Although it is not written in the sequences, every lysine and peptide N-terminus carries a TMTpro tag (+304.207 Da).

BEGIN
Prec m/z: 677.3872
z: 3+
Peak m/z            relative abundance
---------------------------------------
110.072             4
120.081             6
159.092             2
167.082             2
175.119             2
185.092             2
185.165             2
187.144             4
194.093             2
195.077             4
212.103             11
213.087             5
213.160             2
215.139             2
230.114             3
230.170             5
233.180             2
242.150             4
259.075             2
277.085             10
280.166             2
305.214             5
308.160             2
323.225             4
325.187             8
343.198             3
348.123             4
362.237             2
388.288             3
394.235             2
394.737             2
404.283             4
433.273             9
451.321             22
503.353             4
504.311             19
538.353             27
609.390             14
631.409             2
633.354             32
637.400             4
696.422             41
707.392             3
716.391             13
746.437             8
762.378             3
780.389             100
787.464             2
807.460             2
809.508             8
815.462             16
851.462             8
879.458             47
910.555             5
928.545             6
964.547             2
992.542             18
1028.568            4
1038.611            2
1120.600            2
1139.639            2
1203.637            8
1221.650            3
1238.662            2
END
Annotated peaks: 451.321 y1; 538.353 y2; 609.390 y3; 696.422 y4; 809.508 y5; 910.555 y6; 1038.611 y7; 362.237 b1; 433.273 b2; 504.311 b3; 633.354 b4; 780.389 b5; 879.458 b6; 992.542 b7; 1120.600 b8; 1221.650 b9; 716.391 b5-CH4SO; 762.378 b5-H2O; 815.462 b6-CH4SO; 928.545 b7-CH4SO; 1203.637 b9-H2O; 851.462 a6; 964.547 a7; 185.165 int(VL-CO); 187.144 int(TI-CO); 212.103 int(QT-H2O); 213.160 int(VL); 215.139 int(TI); 230.114 int(QT); 242.150 int(LQ); 259.075 int(EM[Oxidation]-H2O); 277.085 int(EM[Oxidation]); 325.187 int(LQT-H2O); 343.198 int(LQT); 348.123 int(AEM[Oxidation]); 305.214 cleaved tag
Call: GAAEM[Oxidation]VLQTISASK
Confidence: 0.99
Close rivals: n/a
Modifications: oxidation on M5
Formula: C75[13C]14H154N18[15N]4O28S
Calculated mass: 2029.1375 Da
Backbone bonds with an ion: 13 of 13
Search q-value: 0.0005
Organism: Homo sapiens
Observed mass: 2029.140 Da

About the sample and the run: The sample was sourced from Homo sapiens. The enzyme used for digestion was trypsin. MS instrument: Q Exactive HF-X. Where isotope peaks gave a fragment's charge, it was converted to its singly charged m/z.